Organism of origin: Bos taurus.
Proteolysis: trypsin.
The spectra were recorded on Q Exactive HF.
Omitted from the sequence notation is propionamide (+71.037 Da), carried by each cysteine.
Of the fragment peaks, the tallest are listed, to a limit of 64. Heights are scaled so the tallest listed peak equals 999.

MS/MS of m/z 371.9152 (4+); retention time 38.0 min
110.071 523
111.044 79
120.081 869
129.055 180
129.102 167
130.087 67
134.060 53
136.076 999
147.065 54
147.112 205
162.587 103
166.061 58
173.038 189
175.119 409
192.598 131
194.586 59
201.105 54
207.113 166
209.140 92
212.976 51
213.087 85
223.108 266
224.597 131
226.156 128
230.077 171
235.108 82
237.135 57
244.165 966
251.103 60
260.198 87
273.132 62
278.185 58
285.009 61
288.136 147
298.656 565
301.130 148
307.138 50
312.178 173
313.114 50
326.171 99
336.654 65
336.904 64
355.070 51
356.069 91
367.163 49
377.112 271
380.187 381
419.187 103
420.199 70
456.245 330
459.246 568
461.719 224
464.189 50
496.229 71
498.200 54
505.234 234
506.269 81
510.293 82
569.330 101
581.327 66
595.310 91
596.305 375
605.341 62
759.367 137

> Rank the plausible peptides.
* DNM[Oxidation]VSYYHFHR: secure

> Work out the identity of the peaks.
110.071 immonium H
120.081 immonium F
136.076 immonium Y
175.119 y1
223.108 internal SY-CO
230.077 b2
251.103 internal SY
273.132 internal YH-CO
298.656 y4++
301.130 internal YH
312.178 y2
313.114 b3-CH4SO
377.112 b3
380.187 y5++
459.246 y3
461.719 y6++
464.189 internal YYH
496.229 y7-H2O++
505.234 y7++
596.305 y4
759.367 y5